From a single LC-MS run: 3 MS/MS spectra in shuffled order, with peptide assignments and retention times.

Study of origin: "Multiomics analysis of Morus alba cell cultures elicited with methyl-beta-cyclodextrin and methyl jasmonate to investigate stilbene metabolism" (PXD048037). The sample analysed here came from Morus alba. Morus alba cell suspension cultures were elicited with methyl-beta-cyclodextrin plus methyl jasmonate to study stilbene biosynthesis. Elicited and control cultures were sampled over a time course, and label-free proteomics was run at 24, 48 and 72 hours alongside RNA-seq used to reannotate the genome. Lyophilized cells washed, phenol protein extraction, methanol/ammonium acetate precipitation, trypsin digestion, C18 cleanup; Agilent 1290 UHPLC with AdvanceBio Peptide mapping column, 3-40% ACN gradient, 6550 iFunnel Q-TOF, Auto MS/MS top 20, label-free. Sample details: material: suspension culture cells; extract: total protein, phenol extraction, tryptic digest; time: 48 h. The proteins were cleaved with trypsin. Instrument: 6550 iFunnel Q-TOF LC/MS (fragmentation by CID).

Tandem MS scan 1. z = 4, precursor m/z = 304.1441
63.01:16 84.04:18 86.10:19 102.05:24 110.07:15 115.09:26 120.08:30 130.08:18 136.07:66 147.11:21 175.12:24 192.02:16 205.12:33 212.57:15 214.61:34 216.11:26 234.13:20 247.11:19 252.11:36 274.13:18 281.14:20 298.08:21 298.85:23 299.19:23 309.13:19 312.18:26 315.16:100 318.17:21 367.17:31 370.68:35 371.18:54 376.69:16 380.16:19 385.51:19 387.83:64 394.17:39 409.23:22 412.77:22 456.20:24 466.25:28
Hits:
- NHGFEYGPHR | almost certain, 99%
Ion assignments:
63.01 16 ?
84.04 18 imm(E-H2O)
86.10 19 ?
102.05 24 imm(E)
110.07 15 imm(H)
115.09 26 ?
120.08 30 imm(F)
130.08 18 ?
136.07 66 imm(Y)
147.11 21 ?
175.12 24 y_1
192.02 16 ?
205.12 33 y_3++
212.57 15 ?
214.61 34 ?
216.11 26 ?
234.13 20 ?
247.11 19 ?
252.11 36 b_2
274.13 18 ?
281.14 20 ?
298.08 21 ?
298.85 23 ?
299.19 23 ?
309.13 19 b_3
312.18 26 y_2
315.16 100 y_5++
318.17 21 ?
367.17 31 y_9+++
370.68 35 y_6-H2O++
371.18 54 ?
376.69 16 ?
380.16 19 ?
385.51 19 ?
387.83 64 ?
394.17 39 b_7-H2O++
409.23 22 y_3
412.77 22 ?
456.20 24 b_4
466.25 28 y_4
Eluted at 17.6 min

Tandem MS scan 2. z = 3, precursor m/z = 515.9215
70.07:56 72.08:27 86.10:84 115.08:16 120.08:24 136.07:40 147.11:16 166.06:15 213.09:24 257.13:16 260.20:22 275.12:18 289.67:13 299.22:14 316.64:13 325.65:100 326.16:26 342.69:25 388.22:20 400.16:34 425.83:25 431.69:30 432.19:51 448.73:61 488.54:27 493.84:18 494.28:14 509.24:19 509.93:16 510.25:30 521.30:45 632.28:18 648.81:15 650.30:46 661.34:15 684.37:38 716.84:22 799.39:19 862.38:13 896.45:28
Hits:
- LHHFDPDYFNIK | almost certain, 99%
Ion assignments:
70.07 56 imm(P)
72.08 27 ?
86.10 84 imm(L/I)
115.08 16 ?
120.08 24 imm(F)
136.07 40 imm(Y)
147.11 16 y_1
166.06 15 ?
213.09 24 int. DP
257.13 16 ?
260.20 22 ?
275.12 18 int. HH
289.67 13 ?
299.22 14 ?
316.64 13 ?
325.65 100 b_5++
326.16 26 ?
342.69 25 y_5++
388.22 20 ?
400.16 34 int. HFD
425.83 25 ?
431.69 30 b_7++
432.19 51 ?
448.73 61 y_7++
488.54 27 ?
493.84 18 ?
494.28 14 ?
509.24 19 ?
509.93 16 ?
510.25 30 ?
521.30 45 y_4
632.28 18 ?
648.81 15 ?
650.30 46 b_5
661.34 15 ?
684.37 38 y_5
716.84 22 y_11++
799.39 19 y_6
862.38 13 b_7
896.45 28 y_7
Eluted at 53.0 min

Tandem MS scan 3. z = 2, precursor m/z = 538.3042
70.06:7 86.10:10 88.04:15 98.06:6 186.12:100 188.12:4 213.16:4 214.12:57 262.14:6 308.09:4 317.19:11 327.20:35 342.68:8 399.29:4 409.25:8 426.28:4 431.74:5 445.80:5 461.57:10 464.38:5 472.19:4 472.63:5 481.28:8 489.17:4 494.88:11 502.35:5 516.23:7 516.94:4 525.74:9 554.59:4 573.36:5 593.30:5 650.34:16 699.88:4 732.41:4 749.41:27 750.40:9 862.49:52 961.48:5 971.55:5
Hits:
- NVIVTISSDK | almost certain, 99%
Ion assignments:
70.06 7 ?
86.10 10 imm(L/I)
88.04 15 imm(D)
98.06 6 ?
186.12 100 a_2
188.12 4 ?
213.16 4 ?
214.12 57 b_2
262.14 6 y_2
308.09 4 ?
317.19 11 ?
327.20 35 b_3
342.68 8 ?
399.29 4 ?
409.25 8 ?
426.28 4 ?
431.74 5 y_8++
445.80 5 ?
461.57 10 ?
464.38 5 ?
472.19 4 ?
472.63 5 ?
481.28 8 y_9++
489.17 4 ?
494.88 11 ?
502.35 5 ?
516.23 7 ?
516.94 4 ?
525.74 9 ?
554.59 4 ?
573.36 5 ?
593.30 5 ?
650.34 16 y_6
699.88 4 ?
732.41 4 ?
749.41 27 y_7
750.40 9 ?
862.49 52 y_8
961.48 5 ?
971.55 5 ?
Eluted at 38.4 min